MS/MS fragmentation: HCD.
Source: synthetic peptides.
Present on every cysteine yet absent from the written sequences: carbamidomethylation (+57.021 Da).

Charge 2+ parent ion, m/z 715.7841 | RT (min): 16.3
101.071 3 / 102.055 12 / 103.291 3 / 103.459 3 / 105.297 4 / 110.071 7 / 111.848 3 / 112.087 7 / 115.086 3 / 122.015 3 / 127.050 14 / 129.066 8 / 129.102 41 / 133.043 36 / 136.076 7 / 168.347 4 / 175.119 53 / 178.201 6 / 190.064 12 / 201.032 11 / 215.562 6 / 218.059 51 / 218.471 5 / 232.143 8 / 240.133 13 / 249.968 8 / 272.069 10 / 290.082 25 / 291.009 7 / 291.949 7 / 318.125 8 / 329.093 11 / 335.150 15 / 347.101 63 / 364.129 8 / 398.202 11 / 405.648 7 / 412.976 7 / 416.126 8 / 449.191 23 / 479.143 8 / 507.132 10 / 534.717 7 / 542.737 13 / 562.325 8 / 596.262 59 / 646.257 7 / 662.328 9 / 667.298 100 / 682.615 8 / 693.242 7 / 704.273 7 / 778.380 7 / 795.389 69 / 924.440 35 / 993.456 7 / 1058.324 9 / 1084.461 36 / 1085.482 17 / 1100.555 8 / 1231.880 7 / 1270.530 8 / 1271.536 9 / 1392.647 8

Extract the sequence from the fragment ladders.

Precursor (2+) at m/z 715.7841: neutral mass 1429.554 Da.

y series | from C-terminus | start H2O + H+ (19.018):
y1 175.119: +156.101 = R
y2 335.150: +160.031 = C(+57.02)
y3 449.191: +114.041 = N
y4 596.262: +147.071 = F
y5 667.298: +71.036 = A
y6 795.389: +128.091 = K
y7 924.440: +129.051 = E
y8 1084.461: +160.021 = C(+57.02)
y? 1270.530: +186.069 = a gap (could be W, or A + D, or E + G, in either order)
Subtracting the last y ion from MH+: 160.03 = C(+57.02)

For the b series, read from the N-terminus and start from a proton (1.007):
b2 218.059: +217.052 = a gap (could be C(+57.02) + G, in either order)
b3 347.101: +129.042 = E
b4 507.132: +160.031 = C(+57.02)

The complement of y 1270.530 lies 57.02 from b 218.059: G

We match the spectrum to CGECEKAFNCR, calculated mass 1429.554 Da.

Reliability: confident
Fragment ions:
175.119 → y1
335.150 → y2
449.191 → y3
596.262 → y4
667.298 → y5
795.389 → y6
398.202 → y6^2
924.440 → y7
1084.461 → y8
542.737 → y8^2
1270.530 → y10
218.059 → b2
347.101 → b3
507.132 → b4
318.125 → y2-NH3
329.093 → b3-H2O
133.043 → a1
190.064 → a2
272.069 → EC-H2O internal
290.082 → EC internal
102.055 → E immonium
112.087 → R-NH3 immonium
1271.536 → y10 M+1